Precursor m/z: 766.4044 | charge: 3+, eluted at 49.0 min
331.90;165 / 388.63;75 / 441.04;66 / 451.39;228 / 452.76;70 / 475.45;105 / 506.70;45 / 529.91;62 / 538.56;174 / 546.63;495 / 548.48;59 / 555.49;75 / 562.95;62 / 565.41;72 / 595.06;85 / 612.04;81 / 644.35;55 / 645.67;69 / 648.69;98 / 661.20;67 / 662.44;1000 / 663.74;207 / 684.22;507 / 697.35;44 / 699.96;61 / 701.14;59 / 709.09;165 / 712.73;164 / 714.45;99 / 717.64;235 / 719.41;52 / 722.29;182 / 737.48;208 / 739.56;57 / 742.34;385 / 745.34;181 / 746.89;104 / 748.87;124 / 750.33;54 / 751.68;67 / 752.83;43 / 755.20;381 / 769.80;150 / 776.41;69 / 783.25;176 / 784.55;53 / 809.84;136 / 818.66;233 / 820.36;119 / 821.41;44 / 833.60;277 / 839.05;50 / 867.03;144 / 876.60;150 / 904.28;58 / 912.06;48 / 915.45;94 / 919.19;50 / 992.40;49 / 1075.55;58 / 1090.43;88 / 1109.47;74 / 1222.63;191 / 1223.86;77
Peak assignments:
mz,ion
451.39,y1
565.41,y2
662.44,y3
331.90,y3++
776.41,y4
833.60,y5
1075.55,y8
538.56,y8++
595.06,y9++
709.09,y11++
876.60,y14++
912.06,y15++
475.45,b2
714.45,b5
1109.47,b8
555.49,b8++
1222.63,b9
612.04,b9++
818.66,b14++
867.03,b15++
548.48,y2-NH3
562.95,b9-H3PO4++
648.69,b11-H3PO4++
684.22,b12-H3PO4++
712.73,b13-H3PO4++
769.80,b14-H3PO4++
546.63,b3 or b8-H2O++
First choice: [TMTpro]-GIAPAS[Phospho]PMLGNAGNPNK[TMTpro]
Chance of being right: 99%
Calculated monoisotopic mass: 2296.1896 Da | Precursor error: +0.8 ppm | Matched intensity: 56% | Bond coverage: 11 of 16 | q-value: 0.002 | Observed mass: 2296.191 Da

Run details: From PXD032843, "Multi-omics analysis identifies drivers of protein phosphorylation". The biological source of the sample is Mus musculus. Experimental condition: strain: Collaborative Cross strains (mixed in multiplex); material: kidney; treatment: fasted 6 hours; extract: Fe-NTA phosphopeptide enrichment; multiplexed samples: male and female mice of 58 Collaborative Cross strains plus pooled reference. The enzyme used for digestion was Lys-C. Fragmentation = CID. Low-resolution MS/MS; allow 0.5 m/z on fragment masses.